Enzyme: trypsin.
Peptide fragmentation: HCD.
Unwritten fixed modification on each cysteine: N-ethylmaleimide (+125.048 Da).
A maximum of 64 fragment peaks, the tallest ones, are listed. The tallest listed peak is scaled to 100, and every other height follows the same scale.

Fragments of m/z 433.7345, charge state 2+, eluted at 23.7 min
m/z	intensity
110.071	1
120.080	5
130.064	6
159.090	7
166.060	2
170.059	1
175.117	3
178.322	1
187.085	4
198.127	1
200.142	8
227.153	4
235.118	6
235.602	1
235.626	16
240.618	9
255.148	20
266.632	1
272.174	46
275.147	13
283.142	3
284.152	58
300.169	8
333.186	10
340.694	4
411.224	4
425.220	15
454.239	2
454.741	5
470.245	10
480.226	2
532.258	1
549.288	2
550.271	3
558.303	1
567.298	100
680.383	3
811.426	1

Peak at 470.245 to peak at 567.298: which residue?
The residue mass of proline (P) is 97.053, which matches the gap of 97.053.

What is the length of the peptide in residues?
Peptide length = 7 residues.

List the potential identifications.
WLPHGTR
Probability: 99%
Alternatives: none in contention

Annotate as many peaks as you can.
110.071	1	imm(H)
120.080	5	unassigned
130.064	6	unassigned
159.090	7	imm(W)
166.060	2	unassigned
170.059	1	unassigned
175.117	3	y1
178.322	1	unassigned
187.085	4	unassigned
198.127	1	unassigned
200.142	8	unassigned
227.153	4	unassigned
235.118	6	int PH
235.602	1	unassigned
235.626	16	y4^2
240.618	9	unassigned
255.148	20	unassigned
266.632	1	unassigned
272.174	46	a2
275.147	13	y5-H2O^2
283.142	3	unassigned
284.152	58	y5^2
300.169	8	b2
333.186	10	y3
340.694	4	y6^2
411.224	4	unassigned
425.220	15	precursor-NH3^2
454.239	2	unassigned
454.741	5	unassigned
470.245	10	y4
480.226	2	unassigned
532.258	1	unassigned
549.288	2	y5-H2O
550.271	3	y5-NH3
558.303	1	unassigned
567.298	100	y5
680.383	3	y6
811.426	1	unassigned